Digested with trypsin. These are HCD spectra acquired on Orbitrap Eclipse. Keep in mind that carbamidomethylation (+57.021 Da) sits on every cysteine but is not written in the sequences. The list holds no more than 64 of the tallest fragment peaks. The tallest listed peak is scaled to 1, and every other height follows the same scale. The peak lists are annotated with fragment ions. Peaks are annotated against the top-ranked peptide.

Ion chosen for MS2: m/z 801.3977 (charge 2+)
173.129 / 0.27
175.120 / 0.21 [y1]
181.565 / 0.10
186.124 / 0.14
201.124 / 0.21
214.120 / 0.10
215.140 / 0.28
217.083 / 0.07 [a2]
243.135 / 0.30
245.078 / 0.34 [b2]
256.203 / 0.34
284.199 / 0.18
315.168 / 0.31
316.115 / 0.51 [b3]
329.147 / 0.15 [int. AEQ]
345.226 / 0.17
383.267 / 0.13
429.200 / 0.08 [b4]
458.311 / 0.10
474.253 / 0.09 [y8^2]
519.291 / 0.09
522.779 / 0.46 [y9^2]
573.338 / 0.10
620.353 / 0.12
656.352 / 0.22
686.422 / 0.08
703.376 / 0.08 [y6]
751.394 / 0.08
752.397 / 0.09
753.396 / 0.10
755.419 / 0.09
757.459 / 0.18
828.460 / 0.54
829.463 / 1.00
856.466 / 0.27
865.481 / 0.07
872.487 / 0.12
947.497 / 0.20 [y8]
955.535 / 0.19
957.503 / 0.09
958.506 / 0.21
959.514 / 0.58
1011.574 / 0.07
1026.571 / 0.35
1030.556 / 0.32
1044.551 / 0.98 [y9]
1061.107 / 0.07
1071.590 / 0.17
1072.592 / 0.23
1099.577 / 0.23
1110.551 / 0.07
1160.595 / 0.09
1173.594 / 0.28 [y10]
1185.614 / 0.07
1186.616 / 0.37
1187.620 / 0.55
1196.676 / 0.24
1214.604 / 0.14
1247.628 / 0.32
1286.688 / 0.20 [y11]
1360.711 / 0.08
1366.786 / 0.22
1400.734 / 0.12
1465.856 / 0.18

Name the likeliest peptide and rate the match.
DEAIEPPFSAEQLR
Confidence: confident, 99%
Next best: none

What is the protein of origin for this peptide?
DNA replication licensing factor MCM6 (MCM6, P53091), residues 739 to 752.

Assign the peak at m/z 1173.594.
m/z 1173.594 is y10: the last 10 residues (EPPFSAEQLR), charge 1+.

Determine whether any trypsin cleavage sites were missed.
Count: 0.